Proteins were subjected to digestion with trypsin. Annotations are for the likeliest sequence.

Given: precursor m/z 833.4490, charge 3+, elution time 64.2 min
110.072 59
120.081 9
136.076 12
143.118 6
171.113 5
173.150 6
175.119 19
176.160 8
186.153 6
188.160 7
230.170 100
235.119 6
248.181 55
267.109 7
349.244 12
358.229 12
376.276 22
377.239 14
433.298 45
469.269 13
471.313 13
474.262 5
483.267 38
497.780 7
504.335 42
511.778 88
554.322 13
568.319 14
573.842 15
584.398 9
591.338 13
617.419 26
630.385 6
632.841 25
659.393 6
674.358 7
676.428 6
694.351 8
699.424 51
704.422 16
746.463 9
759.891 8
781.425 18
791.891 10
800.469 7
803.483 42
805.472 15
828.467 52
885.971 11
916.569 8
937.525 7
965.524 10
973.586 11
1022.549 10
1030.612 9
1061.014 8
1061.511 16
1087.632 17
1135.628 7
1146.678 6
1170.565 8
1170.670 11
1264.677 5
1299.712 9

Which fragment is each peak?
immonium H at 110.072, GI-CO internal at 143.118, GI internal at 171.113, intact tag at 230.170, EH internal at 267.109, b1+ at 358.229, y1+ at 376.276, y2+ at 433.298, b2+ at 471.313, b6-H2O++ at 474.262, b6++ at 483.267, y3+ at 504.335, b7++ at 511.778, b8++ at 568.319, b3+ at 584.398, y4+ at 617.419, b9++ at 632.841, b4+ at 699.424, y5+ at 746.463, b13++ at 791.891, a5+ at 800.469, y6+ at 803.483, b5+ at 828.467, y7+ at 916.569, a6+ at 937.525, b6+ at 965.524, y8+ at 973.586, b7+ at 1022.549, y9+ at 1030.612, y10+ at 1087.632, b8+ at 1135.628, y11-CH4SO+ at 1170.670, b9+ at 1264.677, y12-CH4SO+ at 1299.712

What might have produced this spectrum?
1) [+229.1629]-QLLDEHGIEM[+15.9949]GGGLGELAGK[+229.1629] 99%

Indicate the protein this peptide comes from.
Alanine-glyoxylate aminotransferase (Synpcc7942_2160, Q31L79), residues 335 to 354; number of other genes with the same peptide: 1.